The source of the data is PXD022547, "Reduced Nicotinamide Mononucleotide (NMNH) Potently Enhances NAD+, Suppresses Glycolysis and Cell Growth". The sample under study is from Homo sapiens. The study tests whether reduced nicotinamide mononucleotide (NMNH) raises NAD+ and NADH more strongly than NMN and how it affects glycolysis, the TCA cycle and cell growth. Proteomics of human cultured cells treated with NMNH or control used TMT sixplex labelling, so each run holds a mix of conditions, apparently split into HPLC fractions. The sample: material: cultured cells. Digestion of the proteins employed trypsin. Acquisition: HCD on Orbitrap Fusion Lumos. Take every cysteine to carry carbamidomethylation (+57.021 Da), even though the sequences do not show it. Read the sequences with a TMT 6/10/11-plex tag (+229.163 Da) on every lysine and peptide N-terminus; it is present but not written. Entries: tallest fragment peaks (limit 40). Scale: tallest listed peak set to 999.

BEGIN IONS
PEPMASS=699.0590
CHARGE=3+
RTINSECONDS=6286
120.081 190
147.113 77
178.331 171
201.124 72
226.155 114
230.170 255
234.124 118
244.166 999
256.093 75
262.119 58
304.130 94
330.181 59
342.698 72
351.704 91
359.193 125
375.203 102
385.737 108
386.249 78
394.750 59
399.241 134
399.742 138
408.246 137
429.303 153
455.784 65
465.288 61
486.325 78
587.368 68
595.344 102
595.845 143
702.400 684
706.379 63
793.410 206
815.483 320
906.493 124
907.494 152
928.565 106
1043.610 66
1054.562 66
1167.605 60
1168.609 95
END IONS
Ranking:
#1 FPEVIINFPDPAQK with a sodium ion in place of a proton (+21.982 Da) (unlocalised) (40%)
Precursor neutral mass: 2094.155 Da
Fragment annotation: 120.081 = imm(F), 230.170 = cleaved tag, 375.203 = internal INF, 486.325 = y2-H2O+, 702.400 = b4+, 815.483 = b5+, 928.565 = b6+, 1167.605 = y8+